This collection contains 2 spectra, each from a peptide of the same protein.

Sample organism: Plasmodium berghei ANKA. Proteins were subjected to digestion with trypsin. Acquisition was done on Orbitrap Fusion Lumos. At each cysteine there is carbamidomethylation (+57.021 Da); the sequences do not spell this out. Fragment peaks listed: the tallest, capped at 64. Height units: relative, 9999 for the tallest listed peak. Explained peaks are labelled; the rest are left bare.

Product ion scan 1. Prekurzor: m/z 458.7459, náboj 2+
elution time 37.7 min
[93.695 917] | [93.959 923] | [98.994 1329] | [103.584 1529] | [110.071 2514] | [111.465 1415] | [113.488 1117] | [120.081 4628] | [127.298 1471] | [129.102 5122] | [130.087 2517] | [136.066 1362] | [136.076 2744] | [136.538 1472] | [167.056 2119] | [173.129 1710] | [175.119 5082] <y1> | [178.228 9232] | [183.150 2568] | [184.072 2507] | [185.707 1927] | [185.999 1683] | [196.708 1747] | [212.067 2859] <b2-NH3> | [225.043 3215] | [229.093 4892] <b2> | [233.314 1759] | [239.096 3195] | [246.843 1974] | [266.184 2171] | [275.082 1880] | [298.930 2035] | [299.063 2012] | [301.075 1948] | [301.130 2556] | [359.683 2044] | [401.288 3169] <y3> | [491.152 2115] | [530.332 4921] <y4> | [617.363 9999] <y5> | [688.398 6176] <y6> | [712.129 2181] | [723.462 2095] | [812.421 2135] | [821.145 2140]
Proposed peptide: NNASELLR
Probability: 0.99

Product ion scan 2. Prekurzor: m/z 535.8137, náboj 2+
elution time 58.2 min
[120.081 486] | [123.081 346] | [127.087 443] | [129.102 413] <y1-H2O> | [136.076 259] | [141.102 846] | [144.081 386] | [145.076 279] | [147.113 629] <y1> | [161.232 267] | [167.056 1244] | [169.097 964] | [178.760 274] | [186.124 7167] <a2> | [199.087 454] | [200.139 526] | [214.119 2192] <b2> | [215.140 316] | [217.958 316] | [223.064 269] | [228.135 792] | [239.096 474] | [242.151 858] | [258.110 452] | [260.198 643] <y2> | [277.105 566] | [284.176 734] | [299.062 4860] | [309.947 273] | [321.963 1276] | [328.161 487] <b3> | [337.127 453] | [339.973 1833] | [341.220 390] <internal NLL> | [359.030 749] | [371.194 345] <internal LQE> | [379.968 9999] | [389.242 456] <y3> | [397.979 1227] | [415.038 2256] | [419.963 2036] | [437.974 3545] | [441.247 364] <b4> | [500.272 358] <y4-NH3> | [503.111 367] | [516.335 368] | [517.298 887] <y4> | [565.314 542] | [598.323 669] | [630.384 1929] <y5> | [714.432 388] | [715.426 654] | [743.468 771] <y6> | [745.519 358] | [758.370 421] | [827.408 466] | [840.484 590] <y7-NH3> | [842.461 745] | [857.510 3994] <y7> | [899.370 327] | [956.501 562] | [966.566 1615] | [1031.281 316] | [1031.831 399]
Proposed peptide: NVNLLQEIK
Probability: 0.99

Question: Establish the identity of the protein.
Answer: Nrap protein domain-containing protein (PBANKA_1021000, A0A509AKZ4).

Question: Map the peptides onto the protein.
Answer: NVNLLQEIK (56-64), NNASELLR (1349-1356).

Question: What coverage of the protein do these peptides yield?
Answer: Residue count: 17 covered of 1363 total (1%).